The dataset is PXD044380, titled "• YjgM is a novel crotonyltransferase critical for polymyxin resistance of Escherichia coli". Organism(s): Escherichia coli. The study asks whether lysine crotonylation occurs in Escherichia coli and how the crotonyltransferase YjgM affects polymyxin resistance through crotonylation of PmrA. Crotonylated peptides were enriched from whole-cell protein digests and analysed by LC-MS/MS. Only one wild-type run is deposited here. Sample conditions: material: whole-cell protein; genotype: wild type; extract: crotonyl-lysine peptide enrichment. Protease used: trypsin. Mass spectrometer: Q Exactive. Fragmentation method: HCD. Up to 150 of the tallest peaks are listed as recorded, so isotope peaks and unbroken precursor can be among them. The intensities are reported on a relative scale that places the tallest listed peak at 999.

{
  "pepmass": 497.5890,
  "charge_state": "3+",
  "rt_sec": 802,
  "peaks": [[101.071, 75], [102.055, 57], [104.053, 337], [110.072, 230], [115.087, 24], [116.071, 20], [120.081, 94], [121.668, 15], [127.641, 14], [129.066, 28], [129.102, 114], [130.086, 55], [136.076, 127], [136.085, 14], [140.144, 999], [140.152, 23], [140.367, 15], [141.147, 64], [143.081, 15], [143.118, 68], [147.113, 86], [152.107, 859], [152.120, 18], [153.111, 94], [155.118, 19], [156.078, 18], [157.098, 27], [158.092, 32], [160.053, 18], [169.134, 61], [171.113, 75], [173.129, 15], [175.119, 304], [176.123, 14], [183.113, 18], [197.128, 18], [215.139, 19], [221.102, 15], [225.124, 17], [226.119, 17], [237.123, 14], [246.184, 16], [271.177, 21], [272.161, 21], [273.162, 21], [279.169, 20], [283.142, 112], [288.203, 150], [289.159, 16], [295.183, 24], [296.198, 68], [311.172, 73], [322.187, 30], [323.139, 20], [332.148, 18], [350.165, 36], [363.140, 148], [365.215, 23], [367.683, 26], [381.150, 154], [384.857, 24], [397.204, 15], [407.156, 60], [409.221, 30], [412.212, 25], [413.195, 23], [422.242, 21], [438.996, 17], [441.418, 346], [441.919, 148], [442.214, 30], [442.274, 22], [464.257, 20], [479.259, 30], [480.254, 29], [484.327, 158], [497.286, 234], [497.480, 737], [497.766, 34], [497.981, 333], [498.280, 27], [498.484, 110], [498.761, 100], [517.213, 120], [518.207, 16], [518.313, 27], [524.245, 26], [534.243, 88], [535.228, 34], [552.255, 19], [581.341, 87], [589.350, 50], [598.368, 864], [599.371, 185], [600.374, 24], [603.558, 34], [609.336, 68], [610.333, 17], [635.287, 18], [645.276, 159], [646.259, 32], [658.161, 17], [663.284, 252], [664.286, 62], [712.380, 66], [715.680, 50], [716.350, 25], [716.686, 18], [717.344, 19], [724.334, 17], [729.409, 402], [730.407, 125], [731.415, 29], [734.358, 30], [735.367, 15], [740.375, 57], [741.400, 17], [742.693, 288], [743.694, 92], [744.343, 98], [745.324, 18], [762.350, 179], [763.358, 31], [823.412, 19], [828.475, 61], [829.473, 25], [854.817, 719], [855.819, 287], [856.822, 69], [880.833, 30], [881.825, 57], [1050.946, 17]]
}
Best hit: ENHPGQVMNK(cr)LR
How sure: high, 99%
Other possibilities: n/a
Modifications: crotonylation on K10 | Elemental formula: C63H103N21O19S | Calculated monoisotopic mass: 1489.7460 Da | Mass error: -0.5 ppm | Backbone bonds with an ion: 8 of 11 | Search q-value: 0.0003 | Precursor neutral mass: 1489.745 Da | Residues the ladder does not order: E1-H3, P4-G5
Marked peaks:
101.071,Q immonium
102.055,a1
104.053,M immonium
110.072,H immonium
158.092,y1-NH3
175.119,y1
176.123,y1 isotope
271.177,y2-NH3
283.142,internal-PGQ
288.203,y2
311.172,internal-NK(cr)
323.139,b6-H2O^2
332.148,b6^2
363.140,b3-H2O
381.150,b3
442.214,internal-MNK(cr)
484.327,y3
517.213,b5-H2O
518.207,b5-NH3
535.228,b5
581.341,y4-NH3
598.368,y4
599.371,y4 isotope
600.374,y4 2nd isotope
635.287,a6
645.276,b6-H2O
646.259,b6-NH3
663.284,b6
664.286,b6 isotope
712.380,y5-NH3
729.409,y5
730.407,y5 isotope
731.415,y5 2nd isotope
734.358,a7
735.367,a7 isotope
744.343,b7-H2O
745.324,b7-NH3
762.350,b7
763.358,b7 isotope
828.475,y6
829.473,y6 isotope